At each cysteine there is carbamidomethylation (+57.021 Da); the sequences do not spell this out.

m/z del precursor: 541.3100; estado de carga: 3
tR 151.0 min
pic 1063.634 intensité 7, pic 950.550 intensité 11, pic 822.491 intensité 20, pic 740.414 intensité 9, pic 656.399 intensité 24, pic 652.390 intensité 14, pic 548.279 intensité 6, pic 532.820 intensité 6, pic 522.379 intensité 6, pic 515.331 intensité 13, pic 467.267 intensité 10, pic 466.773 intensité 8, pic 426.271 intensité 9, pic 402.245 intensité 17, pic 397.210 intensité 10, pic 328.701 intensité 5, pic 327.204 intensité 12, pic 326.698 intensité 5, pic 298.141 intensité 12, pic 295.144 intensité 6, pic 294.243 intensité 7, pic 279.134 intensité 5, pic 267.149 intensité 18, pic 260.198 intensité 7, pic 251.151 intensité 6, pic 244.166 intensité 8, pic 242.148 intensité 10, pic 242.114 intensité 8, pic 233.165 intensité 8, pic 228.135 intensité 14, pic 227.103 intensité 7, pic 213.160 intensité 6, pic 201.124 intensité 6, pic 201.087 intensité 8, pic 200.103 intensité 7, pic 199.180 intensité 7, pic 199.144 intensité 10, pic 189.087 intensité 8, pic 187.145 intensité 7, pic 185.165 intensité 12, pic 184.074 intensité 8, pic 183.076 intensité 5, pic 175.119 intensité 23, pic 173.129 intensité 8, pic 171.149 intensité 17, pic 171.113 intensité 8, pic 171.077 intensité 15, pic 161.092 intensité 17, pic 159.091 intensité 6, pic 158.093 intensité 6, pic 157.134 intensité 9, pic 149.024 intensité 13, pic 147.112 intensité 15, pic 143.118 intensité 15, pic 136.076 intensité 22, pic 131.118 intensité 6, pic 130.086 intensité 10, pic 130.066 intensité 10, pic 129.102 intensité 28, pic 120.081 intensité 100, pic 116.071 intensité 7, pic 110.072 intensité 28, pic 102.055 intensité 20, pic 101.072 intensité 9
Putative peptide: TSAQGILQGLHLGLGR with an M+1 precursor
Confidence: very likely, 90%
Explained intensity: 29%; Bonds covered: 8 of 15; Source protein: Major facilitator superfamily domain-containing protein 6 (MFSD6, Q6ZSS7); Position in protein: 568-583; Observed mass: 1620.908 Da (M+1 peak); Order taken from the database: T1-S2, A3-I6, G9-L10, G13-G15
Explained peaks:
m/z 101.072: imm. Q
m/z 110.072: imm. H
m/z 158.093: y1-NH3
m/z 161.092: a2
m/z 171.077: b2-H2O
m/z 175.119: y1
m/z 189.087: b2
m/z 228.135: int(GLG)
m/z 242.114: b3-H2O
m/z 326.698: y6++
m/z 402.245: y4
m/z 467.267: y9-NH3++
m/z 515.331: y5
m/z 652.390: y6
m/z 822.491: y8
m/z 950.550: y9
m/z 1063.634: y10

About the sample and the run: Sample species: Homo sapiens. The sample: material: peripheral blood mononuclear cells; treatment: untreated control; extract: cytoplasmic proteins; method: LC-MS/MS, Q Exactive. The digestion used trypsin. Fragmentation mode: HCD.